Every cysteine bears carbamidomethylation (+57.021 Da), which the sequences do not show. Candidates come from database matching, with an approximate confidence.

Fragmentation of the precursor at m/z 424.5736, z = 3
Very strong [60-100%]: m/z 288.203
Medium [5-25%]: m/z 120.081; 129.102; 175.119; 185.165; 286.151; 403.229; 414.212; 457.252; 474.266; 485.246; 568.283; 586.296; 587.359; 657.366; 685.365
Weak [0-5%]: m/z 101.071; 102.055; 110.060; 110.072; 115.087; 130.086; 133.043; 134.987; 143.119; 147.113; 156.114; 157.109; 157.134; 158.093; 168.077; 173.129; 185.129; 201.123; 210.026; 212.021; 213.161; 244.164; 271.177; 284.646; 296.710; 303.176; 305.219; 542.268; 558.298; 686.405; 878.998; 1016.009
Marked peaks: y1+ (175.119) | y2+ (288.203) | y3+ (403.229) | y4+ (474.266) | y5+ (587.359) | y10++ (558.298) | b2+ (286.151) | b3+ (414.212) | b4+ (485.246) | b5+ (586.296) | b6+ (685.365) | y1-H2O+ (157.109) | y1-NH3+ (158.093) | y2-NH3+ (271.177) | b5-H2O+ (568.283) | b5-H2O++ (284.646) | a4+ (457.252) | a6+ (657.366) | internal-IA-CO (157.134) | internal-TV-CO (173.129) | internal-IA (185.129) | internal-VI-CO (185.165) | internal-TV (201.123) | internal-VI (213.161) | immonium Q (101.071) | immonium E (102.055)
Sequence: REQATVIADIR 99%
Explained intensity: 80% | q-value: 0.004 | Taxon: Cupriavidus necator | Residues whose order the peaks leave open: none

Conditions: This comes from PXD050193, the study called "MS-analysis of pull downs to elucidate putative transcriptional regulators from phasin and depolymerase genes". Taxonomy: Cupriavidus necator H16. Sample details: strain: Re2058/pCB113 (derived from H16); material: promoter pull-down eluate from crude protein extract; medium: mineral salts medium with canola oil and urea; treatment: promoter DNA pull-down. Digestion: trypsin. The experiment used Q Exactive HF as its mass spectrometer. The software merged each recognised isotope cluster into one peak at charge 1.